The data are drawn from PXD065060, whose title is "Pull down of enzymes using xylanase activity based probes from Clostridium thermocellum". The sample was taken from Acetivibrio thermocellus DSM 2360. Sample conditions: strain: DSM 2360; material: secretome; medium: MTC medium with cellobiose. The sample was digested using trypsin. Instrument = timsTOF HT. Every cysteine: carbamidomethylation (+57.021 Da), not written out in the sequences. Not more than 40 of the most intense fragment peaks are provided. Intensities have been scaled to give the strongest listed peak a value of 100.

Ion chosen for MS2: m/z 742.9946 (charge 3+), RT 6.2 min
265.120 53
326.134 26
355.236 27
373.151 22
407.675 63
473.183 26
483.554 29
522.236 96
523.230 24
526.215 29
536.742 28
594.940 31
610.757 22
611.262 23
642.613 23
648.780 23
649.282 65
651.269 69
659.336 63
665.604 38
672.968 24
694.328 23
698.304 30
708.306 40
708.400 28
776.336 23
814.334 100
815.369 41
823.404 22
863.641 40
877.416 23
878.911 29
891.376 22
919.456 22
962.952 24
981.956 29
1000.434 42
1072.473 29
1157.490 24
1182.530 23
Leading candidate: EVDEDKVDPETGVYEMTDR (probable)
Modified residues: none
Elemental formula: C92H143N23O39S
Monoisotopic mass: 2225.9634 Da
Precursor error: -0.7 ppm
Bonds covered: 6 of 18
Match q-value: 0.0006
Precursor neutral mass: 2225.962 Da
Explained peaks:
522.236	y(4)+
651.269	y(5)+
814.334	y(6)+
407.675	y(6)++
649.282	y(11)++
473.183	b(4)+
815.369	b(7)+
326.134	b(3)-H2O+
698.304	b(6)-H2O+
648.780	b(12)-H2O++